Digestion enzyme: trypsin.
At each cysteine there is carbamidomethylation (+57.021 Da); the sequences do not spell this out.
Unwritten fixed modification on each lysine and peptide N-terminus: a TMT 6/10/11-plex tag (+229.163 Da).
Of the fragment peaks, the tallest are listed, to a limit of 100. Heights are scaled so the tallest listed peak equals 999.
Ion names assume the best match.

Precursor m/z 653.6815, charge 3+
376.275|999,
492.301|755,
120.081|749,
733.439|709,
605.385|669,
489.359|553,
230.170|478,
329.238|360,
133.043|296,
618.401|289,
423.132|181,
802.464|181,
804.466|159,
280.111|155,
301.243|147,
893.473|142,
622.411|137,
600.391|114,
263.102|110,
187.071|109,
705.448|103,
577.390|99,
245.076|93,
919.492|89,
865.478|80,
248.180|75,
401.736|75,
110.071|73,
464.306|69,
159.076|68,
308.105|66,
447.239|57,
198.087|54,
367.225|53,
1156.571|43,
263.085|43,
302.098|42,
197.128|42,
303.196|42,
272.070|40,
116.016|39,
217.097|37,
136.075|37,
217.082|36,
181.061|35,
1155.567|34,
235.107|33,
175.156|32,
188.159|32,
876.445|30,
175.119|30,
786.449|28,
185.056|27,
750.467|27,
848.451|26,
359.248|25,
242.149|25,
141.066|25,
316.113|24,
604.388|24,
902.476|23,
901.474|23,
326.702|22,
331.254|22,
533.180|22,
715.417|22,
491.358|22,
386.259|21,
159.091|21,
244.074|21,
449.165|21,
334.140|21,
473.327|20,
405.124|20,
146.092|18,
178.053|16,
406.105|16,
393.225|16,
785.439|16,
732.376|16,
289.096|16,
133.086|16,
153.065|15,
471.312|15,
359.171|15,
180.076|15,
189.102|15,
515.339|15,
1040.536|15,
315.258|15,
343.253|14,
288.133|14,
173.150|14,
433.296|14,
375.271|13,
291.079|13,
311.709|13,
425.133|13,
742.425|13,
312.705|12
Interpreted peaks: [(120.08, "imm. F"), (133.04, "imm. C(cam)"), (136.08, "imm. Y"), (159.08, "DA-CO internal"), (187.07, "DA internal"), (217.08, "DE-CO internal"), (230.17, "cleaved tag"), (235.11, "FD-CO internal"), (242.15, "LQ internal"), (245.08, "DE internal"), (263.10, "FD internal"), (280.11, "CF-CO internal"), (289.10, "QC internal"), (301.24, "a1"), (302.10, "DAD internal"), (308.11, "CF internal"), (316.11, "ADE internal"), (329.24, "b1"), (334.14, "FDA internal"), (359.25, "y1-NH3"), (376.28, "y1"), (423.13, "CFD internal"), (449.17, "FDAD internal"), (464.31, "a2"), (489.36, "y2"), (492.30, "b2"), (577.39, "a3"), (600.39, "y3-H2O"), (605.39, "b3"), (618.40, "y3"), (705.45, "a4"), (715.42, "y4-H2O"), (733.44, "b4"), (786.45, "y5-H2O"), (804.47, "y5"), (865.48, "a5"), (876.45, "b5-NH3"), (893.47, "b5"), (901.47, "y6-H2O"), (902.48, "y6-H2O M+1"), (919.49, "y6"), (1040.54, "b6"), (1155.57, "b7"), (1156.57, "b7 M+1")]
ID: VYLQCFDADELK
Certainty: very strong, 99%
Modified residues: only the fixed ones
Chemical formula: C83[13C]8H141N17[15N]2O26S
Theoretical neutral mass: 1958.0225 Da
Precursor mass error: +0.1 ppm
Bonds covered: 10 of 11
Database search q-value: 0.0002
Measured neutral mass: 1958.023 Da
Residues the ladder does not order: A8-D9